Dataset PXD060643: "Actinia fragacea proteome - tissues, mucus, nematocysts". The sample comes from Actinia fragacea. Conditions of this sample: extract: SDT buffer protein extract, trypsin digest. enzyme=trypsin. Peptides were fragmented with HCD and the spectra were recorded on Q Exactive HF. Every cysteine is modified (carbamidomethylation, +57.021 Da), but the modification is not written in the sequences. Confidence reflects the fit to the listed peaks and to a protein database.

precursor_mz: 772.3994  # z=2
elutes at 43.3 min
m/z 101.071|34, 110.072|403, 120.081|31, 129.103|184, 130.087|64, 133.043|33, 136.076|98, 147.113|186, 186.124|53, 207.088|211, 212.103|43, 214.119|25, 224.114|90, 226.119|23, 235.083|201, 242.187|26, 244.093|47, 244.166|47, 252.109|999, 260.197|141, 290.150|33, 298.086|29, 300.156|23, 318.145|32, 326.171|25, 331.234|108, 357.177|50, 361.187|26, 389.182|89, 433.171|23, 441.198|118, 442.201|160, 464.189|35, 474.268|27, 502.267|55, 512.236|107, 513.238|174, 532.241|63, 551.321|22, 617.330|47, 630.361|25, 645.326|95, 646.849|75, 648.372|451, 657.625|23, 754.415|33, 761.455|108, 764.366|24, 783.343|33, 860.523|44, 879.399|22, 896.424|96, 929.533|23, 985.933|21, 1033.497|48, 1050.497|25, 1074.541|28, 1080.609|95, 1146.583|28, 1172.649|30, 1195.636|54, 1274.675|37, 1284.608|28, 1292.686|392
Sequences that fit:
  HNPN(deam)GYVLPGYALK | confident, 99%
Formula: C72H106N18O20; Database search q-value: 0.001; Protein match: beta-N-acetylhexosaminidase (LOC116300351, A0A6P8IF06); Residues: 87-100; Observed mass: 1542.784 Da
Assigned peaks: 110.072: immonium H; 129.103: y1-H2O; 130.087: y1-NH3; 136.076: immonium Y; 147.113: y1; 212.103: internal NP; 224.114: a2; 235.083: b2-NH3; 242.187: y2-H2O; 252.109: b2; 260.197: y2; 318.145: internal PGY; 331.234: y3; 389.182: internal PGYA; 433.171: internal PN(deam)GY; 464.189: b4; 502.267: internal PGYAL; 532.241: internal PN(deam)GYV; 551.321: y5; 645.326: internal PN(deam)GYVL; 646.849: y12++; 648.372: y6; 761.455: y7; 783.343: b7; 860.523: y8; 879.399: b8-NH3; 896.424: b8; 1050.497: b10; 1080.609: y10; 1195.636: y11; 1284.608: b12; 1292.686: y12